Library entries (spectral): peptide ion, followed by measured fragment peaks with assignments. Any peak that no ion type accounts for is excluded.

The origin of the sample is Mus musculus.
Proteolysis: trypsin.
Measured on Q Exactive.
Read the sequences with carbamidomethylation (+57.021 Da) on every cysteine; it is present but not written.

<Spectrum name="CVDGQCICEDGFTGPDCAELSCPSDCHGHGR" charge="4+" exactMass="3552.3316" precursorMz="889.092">
<mz>260.106 262.088 270.108 290.081 426.217 511.716 560.208 635.242 652.252 671.274 723.318 833.338 871.843 977.870 1006.389 1022.421 1056.910 1182.445 1216.489 1269.477 1382.582 1511.615</mz>
<intensity>11 9 10 12 14 26 10 15 11 11 57 12 15 17 52 100 51 15 10 42 15 17</intensity>
<label>"b2" "CE-CO internal" "GPD internal" "CE internal" "y4" "y9++" "b5" "y11++" "y17+++" "y18+++" "y6" "b7" "y15++" "y17++" "y18++" "y9" "y19++" "y10" "y22++" "y11" "y12" "y13"</label>
</Spectrum>
Certainty: 99%